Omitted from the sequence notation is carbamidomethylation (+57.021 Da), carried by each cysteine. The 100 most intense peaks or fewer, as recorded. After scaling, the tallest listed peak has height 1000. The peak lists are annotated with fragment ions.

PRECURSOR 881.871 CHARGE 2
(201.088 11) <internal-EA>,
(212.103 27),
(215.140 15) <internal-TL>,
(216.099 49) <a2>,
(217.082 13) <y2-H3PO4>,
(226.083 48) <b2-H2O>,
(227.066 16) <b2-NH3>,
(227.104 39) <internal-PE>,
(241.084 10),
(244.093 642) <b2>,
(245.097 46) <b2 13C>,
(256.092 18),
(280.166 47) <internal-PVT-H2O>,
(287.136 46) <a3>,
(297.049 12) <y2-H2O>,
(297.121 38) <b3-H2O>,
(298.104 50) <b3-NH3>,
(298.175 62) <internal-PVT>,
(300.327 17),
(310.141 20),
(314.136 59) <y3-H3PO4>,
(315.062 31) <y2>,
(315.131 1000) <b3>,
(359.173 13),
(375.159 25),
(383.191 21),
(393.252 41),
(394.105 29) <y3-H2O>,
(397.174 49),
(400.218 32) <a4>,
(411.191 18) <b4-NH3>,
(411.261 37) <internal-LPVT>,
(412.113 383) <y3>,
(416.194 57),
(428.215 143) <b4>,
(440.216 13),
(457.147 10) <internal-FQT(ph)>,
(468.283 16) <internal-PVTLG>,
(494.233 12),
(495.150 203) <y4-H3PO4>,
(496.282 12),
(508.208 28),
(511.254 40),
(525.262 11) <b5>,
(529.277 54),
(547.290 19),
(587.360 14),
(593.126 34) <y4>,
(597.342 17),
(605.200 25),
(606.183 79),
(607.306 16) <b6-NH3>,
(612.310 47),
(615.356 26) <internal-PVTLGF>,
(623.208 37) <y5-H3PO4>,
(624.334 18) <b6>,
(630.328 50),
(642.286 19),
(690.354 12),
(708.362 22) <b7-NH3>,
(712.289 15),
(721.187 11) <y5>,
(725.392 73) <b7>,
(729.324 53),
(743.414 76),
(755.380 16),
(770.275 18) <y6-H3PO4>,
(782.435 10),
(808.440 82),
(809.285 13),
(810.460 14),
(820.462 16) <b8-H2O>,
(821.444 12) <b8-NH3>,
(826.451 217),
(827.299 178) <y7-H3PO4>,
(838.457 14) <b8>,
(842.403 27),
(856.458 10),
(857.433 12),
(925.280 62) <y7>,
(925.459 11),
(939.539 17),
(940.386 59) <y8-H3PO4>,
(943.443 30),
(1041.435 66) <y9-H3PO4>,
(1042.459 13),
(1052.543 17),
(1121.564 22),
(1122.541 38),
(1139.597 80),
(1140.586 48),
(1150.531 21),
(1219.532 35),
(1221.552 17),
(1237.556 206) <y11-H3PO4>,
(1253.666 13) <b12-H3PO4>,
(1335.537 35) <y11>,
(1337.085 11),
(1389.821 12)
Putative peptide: NEALPVTLGFQT(ph)PES(ph), 99%
Mods: phosphorylation on T12 and phosphorylation on S15
Molecular formula: C71H113N17O31P2
Cleavages seen: 11 of 14
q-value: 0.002
Protein: Cytoskeleton-associated protein 2-like (CKAP2L, Q8IYA6)
Protein positions: 731-745
Order not fixed by the main ion series: N1-E2, G9-F10, E14-S15

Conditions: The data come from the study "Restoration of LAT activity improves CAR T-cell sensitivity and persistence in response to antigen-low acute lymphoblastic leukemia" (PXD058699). Material from Homo sapiens was analysed. enzyme=trypsin. Which instrument? Q Exactive HF-X. Multiply charged fragments may be listed at their singly charged m/z, since the data were charge-deconvoluted.